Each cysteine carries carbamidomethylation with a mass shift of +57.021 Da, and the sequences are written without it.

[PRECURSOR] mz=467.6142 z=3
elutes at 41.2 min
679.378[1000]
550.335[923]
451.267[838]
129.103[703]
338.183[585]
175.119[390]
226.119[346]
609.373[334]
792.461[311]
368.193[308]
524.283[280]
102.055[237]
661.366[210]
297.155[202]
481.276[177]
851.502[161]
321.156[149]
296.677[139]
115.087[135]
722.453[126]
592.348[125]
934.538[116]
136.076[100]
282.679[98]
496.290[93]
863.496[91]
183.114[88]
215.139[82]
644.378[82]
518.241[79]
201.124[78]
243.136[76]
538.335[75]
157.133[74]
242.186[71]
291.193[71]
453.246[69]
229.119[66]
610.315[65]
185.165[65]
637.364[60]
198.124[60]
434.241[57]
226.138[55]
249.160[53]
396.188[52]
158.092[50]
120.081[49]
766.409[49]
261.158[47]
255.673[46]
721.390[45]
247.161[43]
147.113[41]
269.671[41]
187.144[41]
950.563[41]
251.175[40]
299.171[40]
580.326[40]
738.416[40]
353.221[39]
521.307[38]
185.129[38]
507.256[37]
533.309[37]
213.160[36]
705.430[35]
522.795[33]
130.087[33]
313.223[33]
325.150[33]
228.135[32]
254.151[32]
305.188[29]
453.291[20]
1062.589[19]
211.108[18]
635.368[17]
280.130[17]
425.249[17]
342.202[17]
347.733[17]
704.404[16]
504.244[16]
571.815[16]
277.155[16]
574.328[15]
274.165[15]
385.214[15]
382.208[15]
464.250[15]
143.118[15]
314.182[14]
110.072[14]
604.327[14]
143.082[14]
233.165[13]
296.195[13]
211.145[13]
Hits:
  IKPQAAIEVLYR: secure
Elemental formula: C65H109N17O17
Monoisotopic mass: 1399.8187 Da
Cleavages seen: 11 of 11
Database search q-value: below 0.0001
Protein: Acetolactate synthase (ilvI, A0A6L9JLB0)
Position in protein: 372-383
Neutral mass: 1399.821 Da
Residues whose order the peaks leave open: none
Peak labels:
* 175.119 = y1
* 338.183 = y2
* 451.267 = y3
* 226.138 = y3^2
* 550.335 = y4
* 679.378 = y5
* 792.461 = y6
* 863.496 = y7
* 934.538 = y8
* 1062.589 = y9
* 580.326 = y10^2
* 644.378 = y11^2
* 242.186 = b2
* 538.335 = b5
* 269.671 = b5^2
* 609.373 = b6
* 305.188 = b6^2
* 722.453 = b7
* 851.502 = b8
* 950.563 = b9
* 158.092 = y1-NH3
* 321.156 = y2-NH3
* 434.241 = y3-NH3
* 533.309 = y4-NH3
* 661.366 = y5-H2O
* 522.795 = y9-H2O^2
* 571.815 = y10-NH3^2
* 635.368 = y11-H2O^2
* 521.307 = b5-NH3
* 261.158 = b5-NH3^2
* 592.348 = b6-NH3
* 296.677 = b6-NH3^2
* 705.430 = b7-NH3
* 353.221 = b7-NH3^2
* 115.087 = internal AA-CO
* 143.082 = internal AA
* 157.133 = internal AI-CO
* 185.129 = internal AI
* 185.165 = internal VL-CO
* 198.124 = internal PQ-CO
* 201.124 = internal EV-CO
* 211.108 = internal EV-H2O
* 213.160 = internal VL
* 215.139 = internal IE-CO
* 226.119 = internal PQ
* 229.119 = internal EV
* 243.136 = internal IE
* 249.160 = internal LY-CO
* 277.155 = internal LY
* 297.155 = internal PQA
* 342.202 = internal IEV
* 368.193 = internal PQAA
* 385.214 = internal AAIE
* 425.249 = internal KPQA
* 481.276 = internal PQAAI
* 610.315 = internal PQAAIE
* 102.055 = E immonium
* 136.076 = Y immonium

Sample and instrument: Origin (species): Photorhabdus laumondii. The proteins had been digested by trypsin. What were the spectra measured on? Q Exactive.